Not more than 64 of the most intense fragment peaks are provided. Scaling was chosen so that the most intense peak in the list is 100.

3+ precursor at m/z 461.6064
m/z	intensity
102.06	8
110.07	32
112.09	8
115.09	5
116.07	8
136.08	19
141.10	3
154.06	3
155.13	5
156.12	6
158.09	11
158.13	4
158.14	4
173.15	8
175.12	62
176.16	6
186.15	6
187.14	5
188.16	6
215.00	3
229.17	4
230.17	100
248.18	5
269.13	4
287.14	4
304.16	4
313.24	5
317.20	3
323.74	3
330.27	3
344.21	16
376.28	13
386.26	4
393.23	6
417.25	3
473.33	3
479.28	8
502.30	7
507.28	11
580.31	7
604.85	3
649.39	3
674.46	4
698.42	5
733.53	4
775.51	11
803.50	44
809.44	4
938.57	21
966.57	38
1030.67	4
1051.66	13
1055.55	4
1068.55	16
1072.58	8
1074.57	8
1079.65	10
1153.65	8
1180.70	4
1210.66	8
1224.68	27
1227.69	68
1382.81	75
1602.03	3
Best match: [+229.1629]-SK[+229.1629]EYIER, probability 0.60 / [+229.1629]-SK[+229.1629]EYLER, probability 0.40
These differ only by I and L, which have the same mass.
Fragment annotation (first sequence):
102.06	8	Imm-E
110.07	32	none
112.09	8	Imm-R-NH3
115.09	5	none
116.07	8	none
136.08	19	Imm-Y
141.10	3	none
154.06	3	none
155.13	5	none
156.12	6	none
158.09	11	y_1-NH3
158.13	4	none
158.14	4	none
173.15	8	none
175.12	62	y_1
176.16	6	none
186.15	6	none
187.14	5	none
188.16	6	none
215.00	3	none
229.17	4	none
230.17	100	intact tag
248.18	5	none
269.13	4	none
287.14	4	y_2-NH3
304.16	4	y_2
313.24	5	none
317.20	3	b_1
323.74	3	none
330.27	3	none
344.21	16	none
376.28	13	none
386.26	4	none
393.23	6	none
417.25	3	y_3
473.33	3	none
479.28	8	none
502.30	7	none
507.28	11	none
580.31	7	y_4
604.85	3	b_6^2
649.39	3	none
674.46	4	b_2
698.42	5	none
733.53	4	none
775.51	11	a_3
803.50	44	b_3
809.44	4	none
938.57	21	a_4
966.57	38	b_4
1030.67	4	none
1051.66	13	a_5
1055.55	4	none
1068.55	16	none
1072.58	8	none
1074.57	8	none
1079.65	10	b_5
1153.65	8	none
1180.70	4	none
1210.66	8	none
1224.68	27	none
1227.69	68	none
1382.81	75	parent
1602.03	3	none

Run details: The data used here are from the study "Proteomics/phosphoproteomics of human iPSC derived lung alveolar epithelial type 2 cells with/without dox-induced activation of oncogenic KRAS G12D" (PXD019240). The sample was sourced from Homo sapiens. Sample conditions: strain: iPSC line with NKX2-1 GFP and SFTPC tdTomato reporters; material: iPSC-derived alveolar epithelial type 2 cells; genotype: doxycycline-inducible KRAS G12D in AAVS1; extract: whole proteome; tmt mix: doxycycline vs vehicle. Cleavage enzyme: trypsin. The mass spectrometer was Q Exactive HF-X. Multiply charged fragments may be listed at their singly charged m/z, since the data were charge-deconvoluted.